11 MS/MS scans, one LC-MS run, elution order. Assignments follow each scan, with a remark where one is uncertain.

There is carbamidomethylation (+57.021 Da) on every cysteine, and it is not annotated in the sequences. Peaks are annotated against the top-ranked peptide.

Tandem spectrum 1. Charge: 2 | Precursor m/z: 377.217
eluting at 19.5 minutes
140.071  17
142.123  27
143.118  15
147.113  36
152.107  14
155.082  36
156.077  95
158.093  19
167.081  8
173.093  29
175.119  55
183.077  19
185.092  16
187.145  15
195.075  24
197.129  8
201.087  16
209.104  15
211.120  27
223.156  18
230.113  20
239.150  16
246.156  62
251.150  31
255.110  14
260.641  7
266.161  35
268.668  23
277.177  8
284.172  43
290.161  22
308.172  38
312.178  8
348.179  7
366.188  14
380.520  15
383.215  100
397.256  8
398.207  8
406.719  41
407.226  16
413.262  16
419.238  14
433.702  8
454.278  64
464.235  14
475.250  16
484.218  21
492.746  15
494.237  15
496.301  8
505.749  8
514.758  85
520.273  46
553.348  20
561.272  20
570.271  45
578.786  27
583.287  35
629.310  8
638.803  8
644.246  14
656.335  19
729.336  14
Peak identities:
- y1, 147.11
- a2, 173.09
- b2-H2O, 183.08
- b2, 201.09
- y2-H2O, 266.16
- y5++, 277.18
- y2, 284.17
- y3, 397.26
- y4, 454.28
- y5, 553.35
First choice: EAVGLHK 98%

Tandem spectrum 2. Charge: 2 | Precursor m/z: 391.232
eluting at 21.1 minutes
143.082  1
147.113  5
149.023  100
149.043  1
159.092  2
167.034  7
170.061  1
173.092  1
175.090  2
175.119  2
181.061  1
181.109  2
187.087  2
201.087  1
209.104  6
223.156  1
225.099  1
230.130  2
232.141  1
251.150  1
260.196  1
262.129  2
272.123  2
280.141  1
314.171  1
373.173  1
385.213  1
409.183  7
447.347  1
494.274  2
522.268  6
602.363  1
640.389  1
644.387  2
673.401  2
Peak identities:
- y1, 147.11
- a2, 181.11
- b2, 209.10
- y2, 260.20
- a5, 494.27
- b5, 522.27
First choice: HAIAELK 60% / none of these 40%

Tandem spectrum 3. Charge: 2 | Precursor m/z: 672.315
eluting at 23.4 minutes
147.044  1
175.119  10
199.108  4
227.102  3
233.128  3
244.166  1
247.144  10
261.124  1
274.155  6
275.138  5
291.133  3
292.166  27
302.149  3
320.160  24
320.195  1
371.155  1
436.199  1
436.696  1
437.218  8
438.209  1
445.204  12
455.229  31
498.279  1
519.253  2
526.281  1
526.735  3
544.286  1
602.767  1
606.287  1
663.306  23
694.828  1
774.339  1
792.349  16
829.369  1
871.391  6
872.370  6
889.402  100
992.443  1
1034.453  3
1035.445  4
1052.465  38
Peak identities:
- y1, 175.12
- internal-PE-CO, 199.11
- internal-PE, 227.10
- internal-YP-CO, 233.13
- internal-YP, 261.12
- b2-H2O, 274.16
- b2-NH3, 275.14
- b2, 292.17
- internal-PEGS, 371.16
- y8-H2O++, 436.20
- y8-H2O++ 13C, 436.70
- b3-H2O, 437.22
- y8++, 445.20
- b3, 455.23
- y4, 519.25
- y9++, 526.74
- y5, 606.29
- y6, 663.31
- y7-H2O, 774.34
- y7, 792.35
- y8-H2O, 871.39
- y8-NH3, 872.37
- y8, 889.40
- y9-H2O, 1034.45
- y9-NH3, 1035.45
- y9, 1052.47
First choice: YKYPEGSSQER 99%

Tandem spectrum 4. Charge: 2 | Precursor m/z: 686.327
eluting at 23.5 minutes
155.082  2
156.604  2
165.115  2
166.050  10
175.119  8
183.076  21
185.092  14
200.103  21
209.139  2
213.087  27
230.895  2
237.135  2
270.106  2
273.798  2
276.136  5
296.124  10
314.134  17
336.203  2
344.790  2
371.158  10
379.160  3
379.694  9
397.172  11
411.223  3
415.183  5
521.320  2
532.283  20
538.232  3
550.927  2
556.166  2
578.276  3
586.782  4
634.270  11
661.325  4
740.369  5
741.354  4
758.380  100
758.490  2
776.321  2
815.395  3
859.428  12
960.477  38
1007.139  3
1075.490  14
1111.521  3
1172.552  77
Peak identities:
- y1, 175.12
- b2-NH3, 183.08
- internal-PD-CO, 185.09
- b2, 200.10
- internal-PD, 213.09
- internal-PDT-H2O, 296.12
- internal-PDT, 314.13
- y7++, 379.69
- internal-PDTT, 415.18
- y5, 532.28
- y11++, 586.78
- y6, 661.33
- y7-H2O, 740.37
- y7-NH3, 741.35
- y7, 758.38
- y8, 859.43
- y9, 960.48
- y11, 1172.55
First choice: AQPDTTPEGTQAR 99%

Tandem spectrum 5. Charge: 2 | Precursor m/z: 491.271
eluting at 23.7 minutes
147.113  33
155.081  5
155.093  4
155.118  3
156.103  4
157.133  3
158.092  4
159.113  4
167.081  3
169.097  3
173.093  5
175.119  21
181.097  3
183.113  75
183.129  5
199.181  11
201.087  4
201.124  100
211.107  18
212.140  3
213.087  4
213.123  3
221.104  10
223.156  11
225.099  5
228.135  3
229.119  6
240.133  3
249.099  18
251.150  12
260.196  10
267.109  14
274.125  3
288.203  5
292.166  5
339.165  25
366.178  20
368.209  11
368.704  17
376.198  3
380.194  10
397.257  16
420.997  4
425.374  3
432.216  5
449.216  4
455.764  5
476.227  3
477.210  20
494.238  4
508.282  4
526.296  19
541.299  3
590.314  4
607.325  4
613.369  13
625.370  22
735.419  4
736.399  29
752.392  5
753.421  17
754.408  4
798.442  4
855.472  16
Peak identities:
- y1, 147.11
- a2, 201.12
- b2-H2O, 211.11
- internal-HI-CO, 223.16
- internal-VQ, 228.14
- b2, 229.12
- internal-EH-H2O, 249.10
- internal-HI, 251.15
- y2, 260.20
- internal-EH, 267.11
- b3-H2O, 339.17
- internal-VEH, 366.18
- y6-H2O++, 368.21
- y6-NH3++, 368.70
- internal-EHI, 380.19
- y3, 397.26
- internal-QVEH, 494.24
- y4-H2O, 508.28
- y4, 526.30
- y5, 625.37
- y6-H2O, 735.42
- y6-NH3, 736.40
- y6, 753.42
First choice: EVQVEHIK 99%

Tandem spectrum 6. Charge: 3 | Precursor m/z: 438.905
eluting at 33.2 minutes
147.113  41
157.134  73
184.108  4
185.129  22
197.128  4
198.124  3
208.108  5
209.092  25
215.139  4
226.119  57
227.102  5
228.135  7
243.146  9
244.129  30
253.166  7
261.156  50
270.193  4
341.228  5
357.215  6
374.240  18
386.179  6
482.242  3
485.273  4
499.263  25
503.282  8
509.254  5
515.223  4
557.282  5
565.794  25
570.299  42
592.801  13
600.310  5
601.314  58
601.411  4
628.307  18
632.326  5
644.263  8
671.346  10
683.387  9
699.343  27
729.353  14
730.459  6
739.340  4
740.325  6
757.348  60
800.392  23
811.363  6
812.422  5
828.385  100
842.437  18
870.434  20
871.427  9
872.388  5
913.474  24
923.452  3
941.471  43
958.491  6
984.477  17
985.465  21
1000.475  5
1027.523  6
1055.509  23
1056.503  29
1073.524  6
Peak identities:
- a2, 157.13
- b2, 185.13
- internal-FTEH, 515.22
- y8-NH3++, 557.28
- y8++, 565.79
- y9-NH3++, 592.80
- y9++, 601.31
- a6, 671.35
- b6, 699.34
- a7, 800.39
- b7, 828.39
- b8, 984.48
First choice: IAFTEHERRR 35% / none of these 65%

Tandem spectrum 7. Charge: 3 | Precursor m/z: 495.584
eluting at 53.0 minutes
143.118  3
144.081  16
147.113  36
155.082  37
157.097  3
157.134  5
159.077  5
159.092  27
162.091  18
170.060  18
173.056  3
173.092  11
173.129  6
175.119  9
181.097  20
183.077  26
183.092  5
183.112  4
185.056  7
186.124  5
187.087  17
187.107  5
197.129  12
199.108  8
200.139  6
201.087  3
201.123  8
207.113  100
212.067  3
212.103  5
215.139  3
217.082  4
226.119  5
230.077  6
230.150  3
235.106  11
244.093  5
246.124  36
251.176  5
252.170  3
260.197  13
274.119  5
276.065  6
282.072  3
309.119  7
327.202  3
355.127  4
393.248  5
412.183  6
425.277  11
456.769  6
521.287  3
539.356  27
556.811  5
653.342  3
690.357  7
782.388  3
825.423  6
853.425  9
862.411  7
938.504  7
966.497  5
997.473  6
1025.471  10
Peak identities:
- y1, 147.11
- a2, 173.09
- b2-H2O, 183.08
- b2, 201.09
- y2, 260.20
- b4-H2O, 355.13
- y7++, 456.77
- y8++, 521.29
- y9++, 556.81
First choice: EAGDAESRVFYLK 99%

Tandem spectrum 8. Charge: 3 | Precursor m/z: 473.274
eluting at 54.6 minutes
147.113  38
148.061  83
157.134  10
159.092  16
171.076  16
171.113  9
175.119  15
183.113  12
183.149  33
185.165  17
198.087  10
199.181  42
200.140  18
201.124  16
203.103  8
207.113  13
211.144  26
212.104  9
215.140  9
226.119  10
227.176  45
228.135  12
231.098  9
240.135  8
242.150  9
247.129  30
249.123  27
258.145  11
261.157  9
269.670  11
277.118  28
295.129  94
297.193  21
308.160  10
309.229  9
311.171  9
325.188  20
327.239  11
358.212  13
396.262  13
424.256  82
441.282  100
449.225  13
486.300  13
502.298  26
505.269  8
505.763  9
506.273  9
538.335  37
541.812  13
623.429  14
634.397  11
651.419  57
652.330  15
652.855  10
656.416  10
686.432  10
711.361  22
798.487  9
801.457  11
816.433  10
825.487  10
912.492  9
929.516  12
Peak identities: no assignments
First choice: unidentified

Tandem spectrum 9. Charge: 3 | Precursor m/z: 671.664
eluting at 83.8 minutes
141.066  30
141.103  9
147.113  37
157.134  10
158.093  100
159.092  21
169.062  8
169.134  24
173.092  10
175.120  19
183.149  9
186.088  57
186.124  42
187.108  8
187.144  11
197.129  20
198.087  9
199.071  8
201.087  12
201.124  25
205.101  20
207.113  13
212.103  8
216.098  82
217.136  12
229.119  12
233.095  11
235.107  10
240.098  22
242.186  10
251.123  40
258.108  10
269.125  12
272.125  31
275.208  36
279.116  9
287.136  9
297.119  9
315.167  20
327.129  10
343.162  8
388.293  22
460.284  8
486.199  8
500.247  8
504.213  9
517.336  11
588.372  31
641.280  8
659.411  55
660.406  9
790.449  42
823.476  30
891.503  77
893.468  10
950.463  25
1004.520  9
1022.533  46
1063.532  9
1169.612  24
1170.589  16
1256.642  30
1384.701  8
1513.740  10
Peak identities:
- y1, 147.11
- a2, 158.09
- b2-NH3, 169.06
- internal-AT, 173.09
- b2, 186.09
- internal-TN-H2O, 198.09
- internal-AE, 201.09
- internal-VE-CO, 201.12
- internal-MT-CO, 205.10
- internal-SF-CO, 207.11
- internal-TN, 216.10
- internal-VE, 229.12
- internal-MT, 233.10
- internal-SF, 235.11
- internal-EQ-H2O, 240.10
- internal-IK, 242.19
- internal-FM-CO, 251.12
- internal-EQ, 258.11
- b3-H2O, 269.13
- internal-AAE, 272.13
- y2, 275.21
- internal-FM, 279.12
- b3, 287.14
- internal-TNV, 315.17
- internal-NVE, 343.16
- y3, 388.29
- b5, 500.25
- y4, 517.34
- y5, 588.37
- y6, 659.41
- y7, 790.45
- y8, 891.50
- y9-H2O, 1004.52
- y9, 1022.53
- y10, 1169.61
- y11, 1256.64
- y12, 1384.70
- y13, 1513.74
First choice: NATNVEQSFMTMAAEIKK 99%

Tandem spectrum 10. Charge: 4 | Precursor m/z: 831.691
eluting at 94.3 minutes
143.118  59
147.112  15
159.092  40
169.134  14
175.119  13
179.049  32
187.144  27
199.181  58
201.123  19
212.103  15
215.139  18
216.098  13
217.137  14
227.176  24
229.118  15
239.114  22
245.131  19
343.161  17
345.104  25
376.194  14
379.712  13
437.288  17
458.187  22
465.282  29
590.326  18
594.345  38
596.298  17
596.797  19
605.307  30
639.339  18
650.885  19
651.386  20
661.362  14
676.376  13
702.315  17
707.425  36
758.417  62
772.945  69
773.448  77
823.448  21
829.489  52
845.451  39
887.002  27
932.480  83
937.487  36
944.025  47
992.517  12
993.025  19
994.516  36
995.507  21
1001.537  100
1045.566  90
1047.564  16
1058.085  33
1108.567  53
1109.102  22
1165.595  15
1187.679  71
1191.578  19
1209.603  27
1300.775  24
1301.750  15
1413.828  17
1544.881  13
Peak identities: no assignments
First choice: not identified

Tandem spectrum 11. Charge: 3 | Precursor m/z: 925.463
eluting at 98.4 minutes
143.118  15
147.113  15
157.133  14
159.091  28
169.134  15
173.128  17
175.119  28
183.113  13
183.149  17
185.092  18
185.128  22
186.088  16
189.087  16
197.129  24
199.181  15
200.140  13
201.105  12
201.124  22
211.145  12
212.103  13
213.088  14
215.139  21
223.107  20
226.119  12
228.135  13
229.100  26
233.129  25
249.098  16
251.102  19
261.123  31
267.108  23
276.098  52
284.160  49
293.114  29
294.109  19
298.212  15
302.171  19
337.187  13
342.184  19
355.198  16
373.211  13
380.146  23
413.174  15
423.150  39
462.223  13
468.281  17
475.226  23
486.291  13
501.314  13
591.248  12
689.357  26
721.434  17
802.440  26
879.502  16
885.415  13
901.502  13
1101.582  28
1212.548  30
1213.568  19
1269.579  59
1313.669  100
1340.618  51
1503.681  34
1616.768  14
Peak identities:
- immonium W, 159.09
- y1, 175.12
- b2, 189.09
- internal-AGP, 226.12
- b3-H2O, 284.16
- internal-IIA, 298.21
- b3, 302.17
- internal-PML, 342.18
- b5-H2O, 468.28
- b5, 486.29
- y6, 885.42
- y9, 1212.55
- y10, 1269.58
- y11, 1340.62
- y12, 1503.68
- y13, 1616.77
First choice: STIIAIFPSPMLYAGPTEVQWHCR 90%

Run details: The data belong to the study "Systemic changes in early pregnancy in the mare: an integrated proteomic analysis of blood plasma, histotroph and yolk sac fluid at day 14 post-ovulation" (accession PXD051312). The sample is from Equus caballus. Proteolytic enzyme: trypsin. MS2 fragmentation method: HCD.